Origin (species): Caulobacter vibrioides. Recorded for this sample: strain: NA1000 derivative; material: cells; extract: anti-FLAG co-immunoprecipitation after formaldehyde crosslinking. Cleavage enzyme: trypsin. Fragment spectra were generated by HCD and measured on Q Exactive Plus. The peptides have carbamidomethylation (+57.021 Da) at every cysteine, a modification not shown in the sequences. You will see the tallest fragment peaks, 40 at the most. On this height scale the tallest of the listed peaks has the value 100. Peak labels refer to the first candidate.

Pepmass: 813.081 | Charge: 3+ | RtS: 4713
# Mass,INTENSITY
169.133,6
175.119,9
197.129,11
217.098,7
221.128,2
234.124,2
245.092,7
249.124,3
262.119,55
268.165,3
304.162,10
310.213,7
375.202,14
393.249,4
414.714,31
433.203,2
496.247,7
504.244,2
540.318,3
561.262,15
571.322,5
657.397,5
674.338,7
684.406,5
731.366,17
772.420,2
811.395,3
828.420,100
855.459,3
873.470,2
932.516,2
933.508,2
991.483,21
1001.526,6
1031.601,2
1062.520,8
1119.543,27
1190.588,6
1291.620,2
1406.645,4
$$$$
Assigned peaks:
169.133	int(PV-CO)
175.119	y1
197.129	int(PV)
221.128	int(TF-CO)
234.124	a2
245.092	b2-NH3
249.124	int(TF)
262.119	b2
268.165	int(PGL)
304.162	y2
310.213	int(LPV)
375.202	b3
414.714	y8++
433.203	y3
496.247	y9++
504.244	y4
561.262	y5
571.322	b5
657.397	int(PVITFV)
674.338	y6
684.406	b6
731.366	y7
811.395	y8-NH3
828.420	y8
932.516	b8
991.483	y9
1031.601	b9
1062.520	y10
1119.543	y11
1190.588	y12
1291.620	y13
1406.645	y14
Potential peptides:
* FNLPVITFVDTAGAYPGLGAEER | 0.99
Modified residues: none; Theoretical neutral mass: 2436.2325 Da; Matched intensity: 93%; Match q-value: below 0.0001; Protein's organism: Caulobacter vibrioides; Neutral mass: 2436.221 Da; Stretches of unproven order: F1-N2, P4-V5, T7-F8